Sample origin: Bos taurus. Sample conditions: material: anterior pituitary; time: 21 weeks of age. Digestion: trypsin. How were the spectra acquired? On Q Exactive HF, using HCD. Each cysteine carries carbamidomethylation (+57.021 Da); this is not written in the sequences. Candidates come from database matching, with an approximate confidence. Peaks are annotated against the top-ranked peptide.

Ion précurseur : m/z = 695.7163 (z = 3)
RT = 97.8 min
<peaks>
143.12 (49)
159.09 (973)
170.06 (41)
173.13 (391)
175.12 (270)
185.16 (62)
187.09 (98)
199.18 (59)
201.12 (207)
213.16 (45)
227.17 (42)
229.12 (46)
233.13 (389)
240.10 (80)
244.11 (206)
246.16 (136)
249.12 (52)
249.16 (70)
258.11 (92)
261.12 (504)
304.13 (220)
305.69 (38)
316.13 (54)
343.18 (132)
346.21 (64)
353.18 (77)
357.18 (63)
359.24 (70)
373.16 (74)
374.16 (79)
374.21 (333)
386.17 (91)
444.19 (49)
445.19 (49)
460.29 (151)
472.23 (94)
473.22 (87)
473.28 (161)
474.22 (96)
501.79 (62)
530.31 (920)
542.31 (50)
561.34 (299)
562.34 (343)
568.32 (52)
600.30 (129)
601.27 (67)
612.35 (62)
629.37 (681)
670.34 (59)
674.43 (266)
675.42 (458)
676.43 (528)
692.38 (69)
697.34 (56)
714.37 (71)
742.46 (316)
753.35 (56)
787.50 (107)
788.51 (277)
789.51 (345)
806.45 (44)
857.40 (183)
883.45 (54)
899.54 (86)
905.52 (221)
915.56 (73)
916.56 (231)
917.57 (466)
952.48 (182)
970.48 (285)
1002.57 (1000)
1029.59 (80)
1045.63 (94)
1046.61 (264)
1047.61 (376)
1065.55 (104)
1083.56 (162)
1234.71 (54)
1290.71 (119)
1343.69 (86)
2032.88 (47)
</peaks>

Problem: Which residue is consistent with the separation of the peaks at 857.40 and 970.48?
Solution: Gap 113.08: leucine or isoleucine (L/I), residue mass 113.08.

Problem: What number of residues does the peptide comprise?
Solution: Its length is 19 residues.

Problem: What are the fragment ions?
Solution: y1 = 175.12; y3 = 374.21; y4 = 473.28; y5 = 530.31; y6 = 629.37; y7 = 742.46; y8 = 905.52; y9 = 1002.57; y9++ = 501.79; b2 = 201.12; b6 = 600.30; b8 = 857.40; b9 = 970.48; b10 = 1083.56; b12 = 1343.69; y3-NH3 = 357.18; y6-NH3 = 612.35; b9-H2O = 952.48; b10-H2O = 1065.55; a2 = 173.13; int(QEQ) = 386.17

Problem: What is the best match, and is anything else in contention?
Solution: SLGDVQEQLLPYIVGVAQR
Confidence in the match: 0.98
Other contenders: -

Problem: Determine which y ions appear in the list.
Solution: y1, y3, y4, y5, y6, y7, y8 and y9.

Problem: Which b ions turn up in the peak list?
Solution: b2, b6, b8, b9, b10 and b12.

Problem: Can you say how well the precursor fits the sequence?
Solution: That is an error of +0.2 ppm, since the calculated m/z is 695.7161.